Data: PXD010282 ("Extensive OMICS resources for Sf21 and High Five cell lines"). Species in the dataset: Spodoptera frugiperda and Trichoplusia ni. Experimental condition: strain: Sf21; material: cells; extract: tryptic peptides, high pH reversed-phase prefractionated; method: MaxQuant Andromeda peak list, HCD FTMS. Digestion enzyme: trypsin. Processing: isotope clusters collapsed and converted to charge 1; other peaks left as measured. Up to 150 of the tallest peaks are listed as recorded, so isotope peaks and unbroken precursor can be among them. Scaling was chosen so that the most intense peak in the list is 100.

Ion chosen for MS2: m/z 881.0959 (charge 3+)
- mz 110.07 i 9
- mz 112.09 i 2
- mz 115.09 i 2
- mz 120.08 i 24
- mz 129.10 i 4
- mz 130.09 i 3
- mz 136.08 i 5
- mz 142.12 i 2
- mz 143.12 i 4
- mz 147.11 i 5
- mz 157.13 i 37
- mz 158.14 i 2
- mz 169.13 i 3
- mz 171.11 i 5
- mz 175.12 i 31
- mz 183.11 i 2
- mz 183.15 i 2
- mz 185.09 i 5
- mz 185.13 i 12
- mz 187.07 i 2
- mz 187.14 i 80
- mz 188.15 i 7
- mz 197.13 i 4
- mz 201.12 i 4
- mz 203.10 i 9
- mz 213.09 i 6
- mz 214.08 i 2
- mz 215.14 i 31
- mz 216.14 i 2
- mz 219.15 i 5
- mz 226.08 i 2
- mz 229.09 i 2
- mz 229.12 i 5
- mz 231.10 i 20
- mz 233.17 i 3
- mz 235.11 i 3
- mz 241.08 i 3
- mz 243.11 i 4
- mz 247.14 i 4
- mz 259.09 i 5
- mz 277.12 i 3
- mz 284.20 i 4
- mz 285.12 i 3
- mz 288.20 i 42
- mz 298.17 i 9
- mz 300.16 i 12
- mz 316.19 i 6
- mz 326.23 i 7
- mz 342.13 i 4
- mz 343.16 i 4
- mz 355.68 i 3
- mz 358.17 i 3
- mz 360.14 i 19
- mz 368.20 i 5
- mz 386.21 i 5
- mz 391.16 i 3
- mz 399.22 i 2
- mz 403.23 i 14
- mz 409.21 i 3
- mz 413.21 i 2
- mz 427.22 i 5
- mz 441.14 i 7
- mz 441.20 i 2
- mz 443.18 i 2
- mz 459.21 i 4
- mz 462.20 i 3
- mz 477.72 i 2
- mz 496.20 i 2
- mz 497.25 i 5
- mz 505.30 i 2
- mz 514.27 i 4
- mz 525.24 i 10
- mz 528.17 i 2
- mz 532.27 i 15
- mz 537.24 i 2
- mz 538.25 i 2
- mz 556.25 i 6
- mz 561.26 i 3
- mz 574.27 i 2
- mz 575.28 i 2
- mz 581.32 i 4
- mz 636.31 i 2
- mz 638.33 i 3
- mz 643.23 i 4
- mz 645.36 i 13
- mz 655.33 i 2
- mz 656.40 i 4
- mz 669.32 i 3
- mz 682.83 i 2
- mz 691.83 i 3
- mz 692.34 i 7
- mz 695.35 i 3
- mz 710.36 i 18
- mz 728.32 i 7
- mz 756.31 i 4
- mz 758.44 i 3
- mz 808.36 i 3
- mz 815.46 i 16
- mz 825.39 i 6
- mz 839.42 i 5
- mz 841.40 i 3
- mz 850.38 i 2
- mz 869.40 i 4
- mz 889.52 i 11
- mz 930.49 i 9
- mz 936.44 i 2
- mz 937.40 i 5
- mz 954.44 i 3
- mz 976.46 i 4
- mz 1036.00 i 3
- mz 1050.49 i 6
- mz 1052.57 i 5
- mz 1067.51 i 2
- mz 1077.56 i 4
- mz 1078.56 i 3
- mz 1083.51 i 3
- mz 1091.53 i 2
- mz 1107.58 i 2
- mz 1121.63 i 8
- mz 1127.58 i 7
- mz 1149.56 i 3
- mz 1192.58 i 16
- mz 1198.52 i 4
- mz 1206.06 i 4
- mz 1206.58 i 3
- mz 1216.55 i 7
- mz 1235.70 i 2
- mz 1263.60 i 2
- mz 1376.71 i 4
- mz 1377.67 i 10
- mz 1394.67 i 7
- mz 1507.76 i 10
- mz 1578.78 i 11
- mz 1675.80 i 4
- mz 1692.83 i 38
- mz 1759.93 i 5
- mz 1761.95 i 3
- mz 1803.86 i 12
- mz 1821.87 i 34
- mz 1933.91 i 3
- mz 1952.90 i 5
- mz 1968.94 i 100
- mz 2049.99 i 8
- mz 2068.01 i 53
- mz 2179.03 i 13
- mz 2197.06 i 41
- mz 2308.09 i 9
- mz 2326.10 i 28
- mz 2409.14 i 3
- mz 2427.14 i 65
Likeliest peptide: TLTEEVFENAINNVIEDESYRR (very strong, 99%)
Mods: none | Molecular formula: C113H177N31O42 | Monoisotopic mass: 2640.2667 Da | Intensity explained: 66% | Bonds covered: 16 of 21 | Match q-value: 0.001 | Observed mass: 2640.266 Da
Peaks accounted for: immonium R-NH3 = 112.09, immonium F = 120.08, immonium Y = 136.08, int(AI-CO) = 157.13, int(AI-CO) isotope = 158.14, y1 = 175.12, int(AI) = 185.13, a2 = 187.14, a2 isotope = 188.15, b2-H2O = 197.13, int(EV-CO) = 201.12, int(TE-CO) = 203.10, int(TE-H2O) = 213.09, b2 = 215.14, b2 isotope = 216.14, int(VF-CO) = 219.15, int(NN) = 229.09, int(EV) = 229.12, int(TE) = 231.10, int(EE-H2O) = 241.08, int(VF) = 247.14, int(EE) = 259.09, int(FE) = 277.12, b3-H2O = 298.17, b3 = 316.19, int(TEE-H2O) = 342.13, y5++ = 355.68, int(TEE) = 360.14, int(FEN) = 391.16, b4-H2O = 427.22, int(TEEV) = 459.21, int(FENA) = 462.20, y7++ = 477.72, b5 = 574.27, y9-NH3++ = 575.28, y4 = 581.32, b6-H2O = 655.33, y5 = 710.36, y6-NH3 = 808.36, y6 = 825.39, y7-NH3 = 937.40, y16-NH3++ = 976.46, y8-NH3 = 1050.49, y8 = 1067.51, y9-NH3 = 1149.56, y10-NH3 = 1263.60, y11 = 1394.67, y12 = 1507.76, y13 = 1578.78, y14-NH3 = 1675.80, y14 = 1692.83, y15-H2O = 1803.86, y15 = 1821.87, y16 = 1968.94, y17-H2O = 2049.99, y17 = 2068.01, y18-H2O = 2179.03, y18 = 2197.06, y19-H2O = 2308.09, y19 = 2326.10, y20-H2O = 2409.14, y20 = 2427.14